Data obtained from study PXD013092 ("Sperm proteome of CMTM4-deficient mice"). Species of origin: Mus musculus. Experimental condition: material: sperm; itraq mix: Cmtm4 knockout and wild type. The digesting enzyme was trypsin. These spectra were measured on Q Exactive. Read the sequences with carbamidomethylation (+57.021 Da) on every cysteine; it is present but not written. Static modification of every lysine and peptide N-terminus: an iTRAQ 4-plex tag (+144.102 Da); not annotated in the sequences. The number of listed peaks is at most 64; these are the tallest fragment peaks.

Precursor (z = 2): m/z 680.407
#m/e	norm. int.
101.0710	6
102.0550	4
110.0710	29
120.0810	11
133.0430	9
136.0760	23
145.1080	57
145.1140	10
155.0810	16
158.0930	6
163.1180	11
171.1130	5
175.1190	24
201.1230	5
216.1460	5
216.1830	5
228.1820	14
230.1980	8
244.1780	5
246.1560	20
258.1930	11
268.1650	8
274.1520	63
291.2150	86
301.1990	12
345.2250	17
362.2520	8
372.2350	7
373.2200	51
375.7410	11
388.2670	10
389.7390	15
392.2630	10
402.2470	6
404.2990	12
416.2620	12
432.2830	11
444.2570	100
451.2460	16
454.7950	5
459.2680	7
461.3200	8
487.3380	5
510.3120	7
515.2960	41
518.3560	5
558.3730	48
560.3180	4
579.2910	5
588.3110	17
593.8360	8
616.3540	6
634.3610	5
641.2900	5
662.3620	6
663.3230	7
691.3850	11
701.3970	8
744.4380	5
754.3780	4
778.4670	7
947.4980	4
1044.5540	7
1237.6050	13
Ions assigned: 291.2150 = y1 +K, 404.2990 = y2 +I, 461.3200 = y3 +G, 558.3730 = y4 +P, 258.1930 = b1 +I, 345.2250 = b2 +S, 459.2680 = b3 +N, 588.3110 = b4 +E, 701.3970 = b5 +L, 230.1980 = a1, 560.3180 = a4, 268.1650 = internal PGI, 102.0550 = E immonium, 145.1080 = cleaved tag
Best candidate: ISNELTPGIK [confident, 99%]
PTMs: only the fixed ones | Calculated monoisotopic mass: 1358.8013 Da | Matched intensity: 30% | Bond coverage: 9 of 9 | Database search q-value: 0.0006 | From protein: SPATA31 subfamily H member 1 (Spata31h1, A0A1W2P6U8) | Position in protein: 2071-2080 | Neutral mass: 1358.799 Da | Residues the ladder does not order: none